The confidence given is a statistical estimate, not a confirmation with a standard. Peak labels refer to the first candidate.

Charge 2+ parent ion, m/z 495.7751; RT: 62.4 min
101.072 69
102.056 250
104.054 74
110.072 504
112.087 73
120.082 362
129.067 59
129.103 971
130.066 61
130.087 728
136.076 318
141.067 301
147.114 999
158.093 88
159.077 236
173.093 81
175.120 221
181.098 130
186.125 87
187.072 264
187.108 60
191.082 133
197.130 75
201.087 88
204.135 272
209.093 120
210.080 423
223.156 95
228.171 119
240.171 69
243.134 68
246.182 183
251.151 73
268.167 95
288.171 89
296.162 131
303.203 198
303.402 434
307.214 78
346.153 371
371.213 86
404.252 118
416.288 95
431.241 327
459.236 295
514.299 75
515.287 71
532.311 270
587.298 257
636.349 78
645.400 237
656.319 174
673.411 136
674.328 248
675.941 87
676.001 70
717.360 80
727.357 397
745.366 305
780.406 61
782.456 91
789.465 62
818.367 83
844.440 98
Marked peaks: Q immonium 101.072 | H immonium 110.072 | y1-18 129.103 | y1-17 130.087 | int(SA-18) 141.067 | y1 147.114 | int(SA) 159.077 | a2 181.098 | b2-18 191.082 | b2 209.093 | int(HI-28) 223.156 | y2-18 228.171 | y2 246.182 | int(HI) 251.151 | b3 346.153 | y4 404.252 | a4 431.241 | b4 459.236 | y5-18 514.299 | y5-17 515.287 | y5 532.311 | b5 587.298 | y6 645.400 | b6-18 656.319 | b6 674.328 | b7-18 727.357 | b7 745.366 | y7 782.456 | b8 844.440
Peptide call: [Gln->pyro-Glu]-QPHIQSAVK [confident, 99%]
Theoretical neutral mass: 989.5294 Da
Precursor error: +6.3 ppm
Bond coverage: 7 of 8
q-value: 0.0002
Precursor neutral mass: 989.536 Da
Order not fixed by the main ion series: Q1-P2

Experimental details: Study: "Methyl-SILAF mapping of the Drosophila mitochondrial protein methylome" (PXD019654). Sample origin: Drosophila melanogaster. Digestion: trypsin. The technique used to fragment the peptides was HCD.